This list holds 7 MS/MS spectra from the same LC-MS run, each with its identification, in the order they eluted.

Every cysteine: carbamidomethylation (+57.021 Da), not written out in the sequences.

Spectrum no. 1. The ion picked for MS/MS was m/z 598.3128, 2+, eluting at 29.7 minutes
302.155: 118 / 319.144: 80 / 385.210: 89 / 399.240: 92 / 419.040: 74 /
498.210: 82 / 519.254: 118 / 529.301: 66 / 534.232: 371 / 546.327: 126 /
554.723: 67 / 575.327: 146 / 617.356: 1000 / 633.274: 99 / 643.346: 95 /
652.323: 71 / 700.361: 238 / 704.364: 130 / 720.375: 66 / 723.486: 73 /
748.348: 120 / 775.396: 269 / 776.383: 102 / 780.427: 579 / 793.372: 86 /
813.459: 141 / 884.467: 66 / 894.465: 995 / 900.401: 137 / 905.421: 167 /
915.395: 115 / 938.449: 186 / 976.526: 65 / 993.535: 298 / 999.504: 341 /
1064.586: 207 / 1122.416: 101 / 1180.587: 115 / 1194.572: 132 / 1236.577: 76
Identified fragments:
- 546.327: y5
- 617.356: y6 +A
- 780.427: y7 +Y
- 894.465: y8 +N
- 993.535: y9 +V
- 1064.586: y10 +A
- 302.155: b3 +MAV
- 529.301: y5-NH3
- 976.526: y9-NH3
- 633.274: b6-NH3
Putative IDs:
1. MAVNYANALTK (confidence 0.99)
Protein match: Candidate alpha-glycosyltransferase Glycosyltransferase family 4 (Fjoh_0292, A5FN98); Position in protein: 18-28; Organism: Flavobacterium johnsoniae; Stretches of unproven order: N7-K11

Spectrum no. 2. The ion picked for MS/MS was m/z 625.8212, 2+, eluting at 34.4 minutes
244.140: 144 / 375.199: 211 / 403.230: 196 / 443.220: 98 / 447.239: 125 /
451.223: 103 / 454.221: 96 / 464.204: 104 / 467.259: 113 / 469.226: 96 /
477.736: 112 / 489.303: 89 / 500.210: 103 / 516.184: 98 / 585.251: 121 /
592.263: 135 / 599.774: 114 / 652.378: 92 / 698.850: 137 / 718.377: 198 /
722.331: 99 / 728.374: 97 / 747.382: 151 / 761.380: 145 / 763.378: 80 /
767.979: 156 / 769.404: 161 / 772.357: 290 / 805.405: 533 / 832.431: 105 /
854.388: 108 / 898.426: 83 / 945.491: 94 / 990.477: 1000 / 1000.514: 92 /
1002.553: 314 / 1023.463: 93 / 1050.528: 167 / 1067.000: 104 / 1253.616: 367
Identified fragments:
- 403.230: y3 +LDR
- 718.377: y6 +TDV
- 805.405: y7 +S
- 990.477: y9 +NA
- 375.199: b3 +LFN
Putative IDs:
1. LFNASTDVLDR (confidence 0.99)
Stretches of unproven order: L1-F2, T6-V8, L9-R11

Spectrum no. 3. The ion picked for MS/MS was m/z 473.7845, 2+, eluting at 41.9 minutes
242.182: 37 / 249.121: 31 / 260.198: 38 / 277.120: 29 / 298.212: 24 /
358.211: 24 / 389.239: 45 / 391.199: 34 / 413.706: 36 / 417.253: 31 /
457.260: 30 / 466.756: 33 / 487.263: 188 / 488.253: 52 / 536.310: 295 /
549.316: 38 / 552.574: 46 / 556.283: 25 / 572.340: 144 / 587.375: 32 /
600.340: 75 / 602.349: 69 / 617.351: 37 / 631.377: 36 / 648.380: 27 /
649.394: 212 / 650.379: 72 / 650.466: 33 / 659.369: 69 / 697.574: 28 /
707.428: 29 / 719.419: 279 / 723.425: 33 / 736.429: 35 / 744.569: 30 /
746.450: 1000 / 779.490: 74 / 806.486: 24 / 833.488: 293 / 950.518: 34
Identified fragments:
- 260.198: y2 +LK
- 389.239: y3 +E
- 536.310: y4 +F
- 649.394: y5 +L
- 746.450: y6 +P
- 833.488: y7 +S
- 631.377: y5-H2O
- 277.120: internal-FE
- 358.211: internal-PLF
- 600.340: internal-PLFEL
Putative IDs:
1. ISPLFELK (confidence 0.99)
Stretches of unproven order: L7-K8

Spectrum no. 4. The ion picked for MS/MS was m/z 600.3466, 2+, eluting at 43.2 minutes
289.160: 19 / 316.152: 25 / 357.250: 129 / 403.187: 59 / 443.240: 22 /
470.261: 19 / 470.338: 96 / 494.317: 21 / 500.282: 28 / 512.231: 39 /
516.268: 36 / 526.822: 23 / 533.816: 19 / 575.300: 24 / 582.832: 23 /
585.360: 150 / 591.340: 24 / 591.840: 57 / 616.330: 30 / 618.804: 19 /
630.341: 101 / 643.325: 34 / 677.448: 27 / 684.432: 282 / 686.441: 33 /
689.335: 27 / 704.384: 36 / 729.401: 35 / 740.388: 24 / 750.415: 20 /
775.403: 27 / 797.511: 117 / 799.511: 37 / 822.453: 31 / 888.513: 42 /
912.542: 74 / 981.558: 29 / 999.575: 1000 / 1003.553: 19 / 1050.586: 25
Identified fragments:
- 357.250: y3 +PIK
- 470.338: y4 +L
- 585.360: y5 +D
- 684.432: y6 +V
- 797.511: y7 +L
- 912.542: y8 +D
- 999.575: y9 +S
- 500.282: y9 2+
- 403.187: b4
- 516.268: b5 +L
- 981.558: y9-H2O
- 591.340: p-H2O 2+
- 591.840: p-NH3 2+
- 316.152: internal-SDL
Putative IDs:
1. TVSDLVDLPIK (confidence 0.99)
Stretches of unproven order: T1-V2, P9-K11

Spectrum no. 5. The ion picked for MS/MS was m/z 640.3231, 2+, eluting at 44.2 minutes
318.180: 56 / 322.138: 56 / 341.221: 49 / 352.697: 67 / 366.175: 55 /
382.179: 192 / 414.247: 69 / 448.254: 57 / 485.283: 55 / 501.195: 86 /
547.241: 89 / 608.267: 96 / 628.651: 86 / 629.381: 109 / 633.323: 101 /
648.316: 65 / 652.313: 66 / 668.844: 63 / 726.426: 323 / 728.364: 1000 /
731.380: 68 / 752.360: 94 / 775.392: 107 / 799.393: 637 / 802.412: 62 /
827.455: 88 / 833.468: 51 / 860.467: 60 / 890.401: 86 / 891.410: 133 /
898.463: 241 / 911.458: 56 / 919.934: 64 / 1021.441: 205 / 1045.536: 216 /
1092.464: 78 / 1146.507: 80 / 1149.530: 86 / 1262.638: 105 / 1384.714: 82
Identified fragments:
- 728.364: y6
- 799.393: y7 +A
- 898.463: y8 +V
- 1045.536: y9 +F
- 382.179: b3 +SFF
- 318.180: internal-FVA
- 322.138: internal-SFS
Putative IDs:
1. SFFVAPSFSYK (confidence 0.90)
Protein match: Iron complex outermembrane recepter protein (SAMN05444388_11291, A0A1M5TY00); Position in protein: 303-313; Organism: Flavobacterium johnsoniae; Stretches of unproven order: S1-F2, P6-K11
Probably co-isolated: DHLYFVDMATPAQAALR [z=3] - b3 366.175, y7 726.426, b7 890.401, b8 1021.441

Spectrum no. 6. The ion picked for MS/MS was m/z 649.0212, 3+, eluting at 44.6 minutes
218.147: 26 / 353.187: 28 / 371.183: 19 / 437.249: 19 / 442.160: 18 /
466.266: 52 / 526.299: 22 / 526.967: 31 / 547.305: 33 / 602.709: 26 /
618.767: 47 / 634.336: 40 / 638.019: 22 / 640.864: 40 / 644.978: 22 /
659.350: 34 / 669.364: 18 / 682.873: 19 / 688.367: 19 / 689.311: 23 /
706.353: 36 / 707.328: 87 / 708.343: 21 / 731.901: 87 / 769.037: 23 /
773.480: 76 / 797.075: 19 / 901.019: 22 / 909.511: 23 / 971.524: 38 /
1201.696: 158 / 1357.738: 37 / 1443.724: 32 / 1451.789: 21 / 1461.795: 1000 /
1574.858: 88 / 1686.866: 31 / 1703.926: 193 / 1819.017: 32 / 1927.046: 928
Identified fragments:
- 218.147: y2 +AK
- 547.305: y5 +SEL
- 773.480: y7 +LI
- 1201.696: y11
- 682.873: y12 2+ +Y
- 1461.795: y13 +P
- 1574.858: y14 +L
- 1703.926: y15 +E
- 1686.866: y15-NH3
- 353.187: b3-H2O
- 466.266: b4-H2O
- 634.336: b11-H2O 2+
Putative IDs:
1. QLELPYGQDKLISELAK (confidence 0.90)
Protein match: Beta-glucosidase (SAMN05444388_104196, A0A1M5MJ83); Position in protein: 494-510; Organism: Flavobacterium johnsoniae; Stretches of unproven order: Q1-L2, G7-K10, S13-L15, A16-K17

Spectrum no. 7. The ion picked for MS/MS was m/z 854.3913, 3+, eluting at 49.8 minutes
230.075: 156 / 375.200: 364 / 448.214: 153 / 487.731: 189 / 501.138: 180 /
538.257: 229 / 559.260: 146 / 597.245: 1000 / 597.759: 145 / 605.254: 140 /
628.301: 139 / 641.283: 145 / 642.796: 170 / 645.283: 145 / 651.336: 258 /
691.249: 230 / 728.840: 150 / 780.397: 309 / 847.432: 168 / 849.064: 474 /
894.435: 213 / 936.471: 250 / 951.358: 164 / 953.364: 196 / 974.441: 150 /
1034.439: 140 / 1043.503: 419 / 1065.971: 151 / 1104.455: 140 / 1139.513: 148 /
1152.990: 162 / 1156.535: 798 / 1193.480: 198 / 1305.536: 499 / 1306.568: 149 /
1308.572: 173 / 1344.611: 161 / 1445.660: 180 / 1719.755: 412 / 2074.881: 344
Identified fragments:
- 375.200: y4
- 538.257: y5 +Y
- 651.336: y6 +L
- 780.397: y7 +E
- 894.435: y8 +N
- 1156.535: y10 +DF
- 628.301: y11 2+ +V
- 951.358: b9
- 1193.480: b11 +IE
- 1306.568: b12 +L
- 1139.513: y10-NH3
Putative IDs:
1. LGDNADM(ox)AM(ox)IELVDFNELYNGGK (confidence 0.90)
Protein match: Large ribosomal subunit protein bL17 (rplQ, A5FN14); Position in protein: 104-126; Organism: Flavobacterium johnsoniae; Stretches of unproven order: L1-M9, I10-E11, D14-F15, N20-K23

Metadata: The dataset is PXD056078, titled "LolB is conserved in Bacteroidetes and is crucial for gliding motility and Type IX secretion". Sample from Flavobacterium johnsoniae. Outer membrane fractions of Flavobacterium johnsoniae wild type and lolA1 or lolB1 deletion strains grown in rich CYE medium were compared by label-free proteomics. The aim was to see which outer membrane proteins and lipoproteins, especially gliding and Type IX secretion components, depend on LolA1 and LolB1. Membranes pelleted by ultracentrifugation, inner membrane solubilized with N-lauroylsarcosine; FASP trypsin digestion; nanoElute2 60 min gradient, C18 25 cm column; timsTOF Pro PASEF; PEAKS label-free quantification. The peptides result from digestion with trypsin. Spectra from timsTOF Pro.